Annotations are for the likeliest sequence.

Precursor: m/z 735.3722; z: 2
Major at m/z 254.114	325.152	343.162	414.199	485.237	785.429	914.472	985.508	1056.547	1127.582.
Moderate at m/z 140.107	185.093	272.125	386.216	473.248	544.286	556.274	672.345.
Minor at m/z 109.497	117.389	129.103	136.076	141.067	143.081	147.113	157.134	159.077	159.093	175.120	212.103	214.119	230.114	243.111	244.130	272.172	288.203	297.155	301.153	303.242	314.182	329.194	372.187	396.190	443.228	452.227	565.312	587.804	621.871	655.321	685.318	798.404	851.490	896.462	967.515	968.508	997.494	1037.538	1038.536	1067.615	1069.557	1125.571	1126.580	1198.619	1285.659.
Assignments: 175.120 (y1 +R); 272.172 (y2 +P); 329.194 (y3 +G); 386.216 (y4 +G); 473.248 (y5 +S); 544.286 (y6 +A); 672.345 (y7 +Q); 785.429 (y8 +L); 914.472 (y9 +E); 985.508 (y10 +A); 1056.547 (y11 +A); 1127.582 (y12 +A); 1198.619 (y13 +A); 1285.659 (y14 +S); 185.093 (b2 +(+42.01)-AA); 272.125 (b3 +S); 343.162 (b4 +A); 414.199 (b5 +A); 485.237 (b6 +A); 556.274 (b7 +A); 685.318 (b8 +E); 798.404 (b9 +L); 997.494 (b11 +QA); 655.321 (y7-NH3); 896.462 (y9-H2O); 1038.536 (y11-H2O); 254.114 (b3-H2O); 325.152 (b4-H2O); 396.190 (b5-H2O); 244.130 (a3); 141.067 (int AS-H2O); 143.081 (int AA); 159.077 (int AS); 212.103 (int GGP); 214.119 (int AAA); 230.114 (int ASA); 301.153 (int ASAA)
Suggested sequence: (+42.01)-AASAAAAELQASGGPR (very high)
PTMs: acetylation on the N-terminus | Theoretical neutral mass: 1468.7270 Da | Bonds covered: 14 of 15 | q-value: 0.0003 | Protein match: GPN-loop GTPase 1 (GPN1, Q9HCN4) | Location: 2-17 | Protein's organism: Homo sapiens | Precursor neutral mass: 1468.730 Da | Order not fixed by the main ion series: A1-A2

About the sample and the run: The sample under study is from Homo sapiens. Sample details: strain: U2OS; material: cells (histone gel bands from total extract). The peptides result from digestion with trypsin. Fragmentation was carried out by HCD, with Q Exactive HF as the instrument.